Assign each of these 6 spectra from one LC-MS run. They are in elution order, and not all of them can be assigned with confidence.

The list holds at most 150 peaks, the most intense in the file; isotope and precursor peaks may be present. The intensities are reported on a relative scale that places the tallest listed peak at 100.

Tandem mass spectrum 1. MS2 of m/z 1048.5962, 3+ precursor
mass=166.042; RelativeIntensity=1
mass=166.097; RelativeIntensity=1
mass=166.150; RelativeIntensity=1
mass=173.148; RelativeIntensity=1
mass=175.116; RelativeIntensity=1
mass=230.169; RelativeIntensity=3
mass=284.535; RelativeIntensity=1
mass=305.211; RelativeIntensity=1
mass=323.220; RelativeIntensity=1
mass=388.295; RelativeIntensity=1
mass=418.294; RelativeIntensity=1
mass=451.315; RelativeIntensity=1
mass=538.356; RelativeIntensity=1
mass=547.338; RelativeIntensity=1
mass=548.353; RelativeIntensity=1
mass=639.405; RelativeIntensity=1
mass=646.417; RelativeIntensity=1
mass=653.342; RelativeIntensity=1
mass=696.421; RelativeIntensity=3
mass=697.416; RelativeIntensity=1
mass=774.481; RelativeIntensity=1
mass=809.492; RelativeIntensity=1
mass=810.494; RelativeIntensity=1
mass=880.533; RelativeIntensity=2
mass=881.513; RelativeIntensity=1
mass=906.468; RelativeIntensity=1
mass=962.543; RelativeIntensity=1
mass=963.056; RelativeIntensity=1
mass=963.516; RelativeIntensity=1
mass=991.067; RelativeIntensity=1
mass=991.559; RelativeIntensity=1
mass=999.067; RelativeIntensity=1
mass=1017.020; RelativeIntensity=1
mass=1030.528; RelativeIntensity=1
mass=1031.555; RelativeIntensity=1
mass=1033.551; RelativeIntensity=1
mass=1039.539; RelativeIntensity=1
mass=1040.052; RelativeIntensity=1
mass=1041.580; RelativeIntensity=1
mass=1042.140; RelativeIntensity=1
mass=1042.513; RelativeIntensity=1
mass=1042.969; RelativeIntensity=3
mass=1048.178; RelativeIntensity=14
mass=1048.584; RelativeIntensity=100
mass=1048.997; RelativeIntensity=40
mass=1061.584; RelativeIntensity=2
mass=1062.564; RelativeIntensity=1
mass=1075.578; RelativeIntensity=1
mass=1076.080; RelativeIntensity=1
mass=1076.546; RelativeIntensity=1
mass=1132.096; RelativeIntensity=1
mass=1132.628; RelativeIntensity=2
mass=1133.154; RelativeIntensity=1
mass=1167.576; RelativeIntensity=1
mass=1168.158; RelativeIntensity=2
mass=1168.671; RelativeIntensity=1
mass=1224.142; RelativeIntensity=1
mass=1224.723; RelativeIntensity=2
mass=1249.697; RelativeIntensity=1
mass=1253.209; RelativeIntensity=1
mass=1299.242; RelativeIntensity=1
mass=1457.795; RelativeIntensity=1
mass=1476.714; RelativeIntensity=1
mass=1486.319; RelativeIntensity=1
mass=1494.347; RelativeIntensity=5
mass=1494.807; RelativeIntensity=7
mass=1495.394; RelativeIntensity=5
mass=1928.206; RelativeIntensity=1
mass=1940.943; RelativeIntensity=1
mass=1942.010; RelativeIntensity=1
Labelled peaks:
b1: 418.294
y1: 451.315
y2: 538.356
b2: 547.338
y3: 639.405
b3: 646.417
y4: 696.421
b4: 774.481
y5: 809.492
y5 isotope: 810.494
y6: 880.533
b7: 1061.584
b14++: 1132.628
b15++: 1168.158
y17++: 1249.697
b17++: 1253.209
y18++: 1299.242
ID: (tmtpro)-LEVQATDREEN(deam)K(tmtpro)QIALGTSK(tmtpro)
Match probability: 35%
Alternatives: (tmtpro)-LEVQATDREENK(tmtpro)Q(deam)IALGTSK(tmtpro) (30%); (tmtpro)-LEVQATDREENK(tmtpro)QIALGTSK(tmtpro) at M+1 (10%)
Precursor neutral mass: 3142.767 Da

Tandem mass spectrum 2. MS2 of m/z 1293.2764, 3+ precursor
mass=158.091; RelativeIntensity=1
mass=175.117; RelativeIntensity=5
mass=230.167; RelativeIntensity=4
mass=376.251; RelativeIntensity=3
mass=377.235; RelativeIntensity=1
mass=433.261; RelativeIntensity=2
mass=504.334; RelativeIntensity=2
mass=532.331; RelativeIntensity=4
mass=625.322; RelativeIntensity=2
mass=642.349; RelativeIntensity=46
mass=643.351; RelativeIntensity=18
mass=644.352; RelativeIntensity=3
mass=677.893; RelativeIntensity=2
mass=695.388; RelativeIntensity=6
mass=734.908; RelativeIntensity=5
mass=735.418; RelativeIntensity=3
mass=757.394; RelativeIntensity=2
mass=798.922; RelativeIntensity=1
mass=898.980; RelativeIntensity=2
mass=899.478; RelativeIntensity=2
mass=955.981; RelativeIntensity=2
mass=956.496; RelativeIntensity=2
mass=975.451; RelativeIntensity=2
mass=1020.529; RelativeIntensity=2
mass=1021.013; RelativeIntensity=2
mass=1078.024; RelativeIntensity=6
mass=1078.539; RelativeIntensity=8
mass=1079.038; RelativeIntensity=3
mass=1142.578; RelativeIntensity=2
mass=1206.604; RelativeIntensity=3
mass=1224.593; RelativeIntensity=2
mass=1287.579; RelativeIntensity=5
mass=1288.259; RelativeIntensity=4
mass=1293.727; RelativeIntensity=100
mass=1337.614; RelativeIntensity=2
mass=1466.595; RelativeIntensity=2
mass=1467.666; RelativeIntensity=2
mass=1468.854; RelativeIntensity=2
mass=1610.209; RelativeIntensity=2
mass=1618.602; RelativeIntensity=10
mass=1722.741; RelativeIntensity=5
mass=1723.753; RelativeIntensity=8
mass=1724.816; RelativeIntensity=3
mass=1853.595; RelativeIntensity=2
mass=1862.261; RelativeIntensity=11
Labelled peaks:
y1-NH3: 158.091
y1: 175.117
b1: 376.251
b3: 532.331
y5-NH3: 625.322
y5: 642.349
y5 isotope: 643.351
y5 2nd isotope: 644.352
b4: 695.388
b8++: 734.908
y6: 757.394
b11++: 898.980
b11++ isotope: 899.478
b12++: 956.496
y8: 975.451
b13++: 1021.013
b14++: 1078.539
b14++ isotope: 1079.038
b16++: 1142.578
b17++: 1206.604
precursor-NH3+++: 1287.579
y11: 1337.614
b8: 1468.854
b24-NH3++: 1610.209
y15: 1722.741
y15 isotope: 1723.753
ID: (tmtpro)-AGVYPEK(tmtpro)DQAEN(deam)EDGAQENTFSMDPQLER
Match probability: 50%
Alternatives: (tmtpro)-AGVYPEK(tmtpro)DQAENEDGAQENTFSMDPQLER at M+1 (35%); (tmtpro)-AGVYPEK(tmtpro)DQAENEDGAQ(deam)ENTFSMDPQLER (5%)
Precursor neutral mass: 3876.807 Da

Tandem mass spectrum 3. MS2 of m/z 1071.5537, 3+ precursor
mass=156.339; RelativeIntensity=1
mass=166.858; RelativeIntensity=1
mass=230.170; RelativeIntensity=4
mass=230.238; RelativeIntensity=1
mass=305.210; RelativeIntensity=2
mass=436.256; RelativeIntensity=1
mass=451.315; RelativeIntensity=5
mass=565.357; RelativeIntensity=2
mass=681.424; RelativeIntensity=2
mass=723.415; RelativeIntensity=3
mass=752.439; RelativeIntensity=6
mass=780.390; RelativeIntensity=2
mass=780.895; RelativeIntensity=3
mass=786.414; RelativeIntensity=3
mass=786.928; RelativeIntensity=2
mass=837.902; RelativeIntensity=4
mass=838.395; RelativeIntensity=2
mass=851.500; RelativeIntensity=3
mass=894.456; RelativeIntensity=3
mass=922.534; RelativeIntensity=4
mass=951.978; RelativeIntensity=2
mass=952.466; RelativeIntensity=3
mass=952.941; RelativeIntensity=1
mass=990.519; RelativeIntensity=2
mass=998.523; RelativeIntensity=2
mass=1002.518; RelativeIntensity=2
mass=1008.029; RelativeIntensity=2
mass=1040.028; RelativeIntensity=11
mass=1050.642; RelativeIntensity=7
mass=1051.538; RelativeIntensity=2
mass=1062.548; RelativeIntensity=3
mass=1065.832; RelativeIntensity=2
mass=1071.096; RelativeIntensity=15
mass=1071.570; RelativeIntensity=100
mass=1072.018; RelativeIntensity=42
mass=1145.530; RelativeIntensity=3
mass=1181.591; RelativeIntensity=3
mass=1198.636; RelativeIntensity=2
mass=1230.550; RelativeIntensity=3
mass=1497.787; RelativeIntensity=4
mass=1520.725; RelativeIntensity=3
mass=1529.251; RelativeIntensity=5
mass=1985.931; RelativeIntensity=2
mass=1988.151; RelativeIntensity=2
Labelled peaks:
whole tag: 305.210
y1: 451.315
y4: 752.439
b8++: 780.895
b9++: 837.902
y5: 851.500
b10++: 894.456
y6: 922.534
b11++: 951.978
b12++: 1002.518
b12-H2O: 1985.931
ID: (tmtpro)-TK(tmtpro)SDMMEENIDTSAQAVAETK(tmtpro) at M+1
Match probability: 90%
Mods: a TMTpro tag on the N-terminus, a TMTpro tag on K2 and a TMTpro tag on K21; Chemical formula: C116[13C]21H230N28[15N]6O48S2; Calculated monoisotopic mass: 3210.6570 Da; Organism: Homo sapiens; Precursor neutral mass: 3211.639 Da (M+1 peak); Residues the ladder does not order: T1-E8, S13-Q15, A18-T20

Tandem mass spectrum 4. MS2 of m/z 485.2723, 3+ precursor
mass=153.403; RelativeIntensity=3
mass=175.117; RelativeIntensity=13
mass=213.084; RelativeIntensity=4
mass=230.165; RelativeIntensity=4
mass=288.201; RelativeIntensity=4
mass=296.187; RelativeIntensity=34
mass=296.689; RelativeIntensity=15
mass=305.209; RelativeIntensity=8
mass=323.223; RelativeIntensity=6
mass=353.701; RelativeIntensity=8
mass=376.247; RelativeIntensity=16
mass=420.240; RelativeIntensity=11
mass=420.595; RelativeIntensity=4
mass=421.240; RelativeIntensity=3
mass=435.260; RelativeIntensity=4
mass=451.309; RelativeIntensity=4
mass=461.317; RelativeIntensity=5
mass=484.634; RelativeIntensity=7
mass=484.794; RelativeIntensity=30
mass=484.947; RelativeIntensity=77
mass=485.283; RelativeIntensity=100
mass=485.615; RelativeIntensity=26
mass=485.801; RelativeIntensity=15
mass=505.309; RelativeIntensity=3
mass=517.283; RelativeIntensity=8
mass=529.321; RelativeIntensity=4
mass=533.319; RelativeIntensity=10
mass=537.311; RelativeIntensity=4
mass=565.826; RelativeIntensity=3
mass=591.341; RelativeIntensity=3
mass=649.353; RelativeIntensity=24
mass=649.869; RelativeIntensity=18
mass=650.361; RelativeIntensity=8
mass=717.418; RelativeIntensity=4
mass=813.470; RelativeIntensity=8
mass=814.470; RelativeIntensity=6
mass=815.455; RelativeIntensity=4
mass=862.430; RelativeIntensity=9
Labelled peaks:
y1: 175.117
y2: 288.201
y4++: 296.187
y4++ isotope: 296.689
whole tag: 305.209
y5++: 353.701
b1: 420.240
b1 isotope: 421.240
y8++: 517.283
b2: 533.319
b5: 862.430
ID: (tmtpro)-DLVDDFRIR at M+1
Match probability: 99%
Mods: a TMTpro tag on the N-terminus; Chemical formula: C58[13C]7H106N16[15N]2O19; Calculated monoisotopic mass: 1451.8057 Da; Precursor neutral mass: 1452.795 Da (M+1 peak); Residues the ladder does not order: V3-D4, F6-R7

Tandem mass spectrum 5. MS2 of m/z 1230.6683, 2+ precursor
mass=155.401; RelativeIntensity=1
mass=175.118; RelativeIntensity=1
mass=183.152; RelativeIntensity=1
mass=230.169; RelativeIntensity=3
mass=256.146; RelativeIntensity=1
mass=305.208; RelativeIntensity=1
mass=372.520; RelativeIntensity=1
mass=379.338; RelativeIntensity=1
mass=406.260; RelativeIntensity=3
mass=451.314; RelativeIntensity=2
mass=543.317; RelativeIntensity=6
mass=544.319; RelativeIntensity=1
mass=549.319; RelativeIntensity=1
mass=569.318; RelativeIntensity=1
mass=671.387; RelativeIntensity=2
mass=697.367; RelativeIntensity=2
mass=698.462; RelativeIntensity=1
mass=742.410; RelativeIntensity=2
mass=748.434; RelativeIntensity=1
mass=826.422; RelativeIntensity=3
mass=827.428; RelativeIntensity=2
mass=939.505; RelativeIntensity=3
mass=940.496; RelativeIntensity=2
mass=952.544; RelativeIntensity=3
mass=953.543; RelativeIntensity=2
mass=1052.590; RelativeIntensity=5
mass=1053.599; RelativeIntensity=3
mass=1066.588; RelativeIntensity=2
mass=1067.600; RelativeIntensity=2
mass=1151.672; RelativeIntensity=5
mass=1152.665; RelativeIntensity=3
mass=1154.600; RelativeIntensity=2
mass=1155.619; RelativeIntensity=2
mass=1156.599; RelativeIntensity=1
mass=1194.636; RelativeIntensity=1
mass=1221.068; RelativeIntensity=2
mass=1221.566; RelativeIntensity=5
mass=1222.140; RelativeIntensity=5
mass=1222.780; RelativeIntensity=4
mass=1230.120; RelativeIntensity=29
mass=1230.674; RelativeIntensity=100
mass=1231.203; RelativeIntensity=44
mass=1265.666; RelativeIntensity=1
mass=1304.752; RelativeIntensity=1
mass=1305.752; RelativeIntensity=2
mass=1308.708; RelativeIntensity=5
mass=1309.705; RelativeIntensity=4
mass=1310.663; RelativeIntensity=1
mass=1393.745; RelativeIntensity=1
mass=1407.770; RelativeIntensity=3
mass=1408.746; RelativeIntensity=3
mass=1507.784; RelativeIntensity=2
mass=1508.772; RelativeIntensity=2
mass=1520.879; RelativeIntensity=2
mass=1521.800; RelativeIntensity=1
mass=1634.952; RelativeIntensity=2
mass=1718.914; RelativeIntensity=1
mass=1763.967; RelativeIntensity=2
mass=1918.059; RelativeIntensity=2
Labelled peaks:
y1: 175.118
b1: 406.260
y5: 543.317
y5 isotope: 544.319
b2: 569.318
y6: 671.387
b3: 697.367
y7: 742.410
b4: 826.422
b4 isotope: 827.428
b5: 939.505
y9: 952.544
y9 isotope: 953.543
b6: 1052.590
b6 isotope: 1053.599
y10: 1066.588
y10 isotope: 1067.600
b7: 1151.672
b7 isotope: 1152.665
y11: 1194.636
y12: 1308.708
y12 isotope: 1309.705
b9: 1393.745
y13: 1407.770
b10: 1507.784
y14: 1520.879
ID: (tmtpro)-TYQELLVNQNPIAQPLASR at M+1
Match probability: 80%
Alternatives: (tmtpro)-TYQELLVNQN(deam)PIAQPLASR (5%)
Organism: Homo sapiens; Precursor neutral mass: 2459.322 Da (M+1 peak)

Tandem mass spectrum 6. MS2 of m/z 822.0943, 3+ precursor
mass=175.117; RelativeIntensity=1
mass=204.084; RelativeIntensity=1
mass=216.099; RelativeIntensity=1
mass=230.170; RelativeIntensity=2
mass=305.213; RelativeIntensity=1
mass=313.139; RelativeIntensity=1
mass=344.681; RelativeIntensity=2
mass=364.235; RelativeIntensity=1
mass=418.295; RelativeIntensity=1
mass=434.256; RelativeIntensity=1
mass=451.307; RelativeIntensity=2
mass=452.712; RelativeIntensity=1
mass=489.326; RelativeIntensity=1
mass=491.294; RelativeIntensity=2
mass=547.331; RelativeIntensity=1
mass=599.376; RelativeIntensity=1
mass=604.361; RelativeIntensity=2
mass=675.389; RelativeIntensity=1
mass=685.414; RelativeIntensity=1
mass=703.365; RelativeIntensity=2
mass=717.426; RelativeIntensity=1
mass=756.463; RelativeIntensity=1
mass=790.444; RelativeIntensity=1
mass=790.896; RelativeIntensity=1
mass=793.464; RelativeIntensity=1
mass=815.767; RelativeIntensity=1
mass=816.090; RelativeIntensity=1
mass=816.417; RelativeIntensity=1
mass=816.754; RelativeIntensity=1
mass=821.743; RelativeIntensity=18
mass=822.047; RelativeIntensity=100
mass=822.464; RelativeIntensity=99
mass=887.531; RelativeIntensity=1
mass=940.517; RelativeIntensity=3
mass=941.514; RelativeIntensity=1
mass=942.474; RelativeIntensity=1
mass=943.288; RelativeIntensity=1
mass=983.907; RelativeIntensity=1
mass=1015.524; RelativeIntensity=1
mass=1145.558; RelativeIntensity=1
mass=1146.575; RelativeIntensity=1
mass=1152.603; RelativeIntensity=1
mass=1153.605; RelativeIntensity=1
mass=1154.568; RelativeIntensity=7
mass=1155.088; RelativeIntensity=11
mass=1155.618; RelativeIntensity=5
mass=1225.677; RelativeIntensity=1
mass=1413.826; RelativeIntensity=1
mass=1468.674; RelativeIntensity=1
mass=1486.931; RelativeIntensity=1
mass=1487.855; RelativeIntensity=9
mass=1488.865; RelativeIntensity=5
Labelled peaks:
y1: 175.117
whole tag: 305.213
y5++: 344.681
b1: 434.256
y7++: 452.712
b2: 547.331
b3: 675.389
precursor-H2O+++: 815.767
precursor-NH3+++: 816.090
precursor-NH3+++ isotope: 816.417
precursor-NH3+++ 2nd isotope: 816.754
y17++: 1015.524
y9: 1146.575
ID: (tmtpro)-ELQNTVSQLLESEGWNRR at M+1
Match probability: 65%
Precursor neutral mass: 2463.261 Da (M+1 peak)

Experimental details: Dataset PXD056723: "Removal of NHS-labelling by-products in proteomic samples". Organisms in this study: Homo sapiens and Bos taurus. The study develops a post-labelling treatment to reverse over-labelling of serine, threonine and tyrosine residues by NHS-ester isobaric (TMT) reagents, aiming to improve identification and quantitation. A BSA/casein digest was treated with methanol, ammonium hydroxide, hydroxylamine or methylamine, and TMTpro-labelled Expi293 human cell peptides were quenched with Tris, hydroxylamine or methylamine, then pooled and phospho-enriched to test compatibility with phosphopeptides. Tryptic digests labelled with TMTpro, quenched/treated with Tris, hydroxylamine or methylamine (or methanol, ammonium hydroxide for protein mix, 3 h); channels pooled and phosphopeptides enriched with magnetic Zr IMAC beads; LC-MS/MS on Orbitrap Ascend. The sample: strain: Expi293; material: cell line tryptic peptides; treatment: Tris quench. Digestion enzyme: trypsin. For these measurements the instrument was Orbitrap Ascend and fragmentation was done by HCD.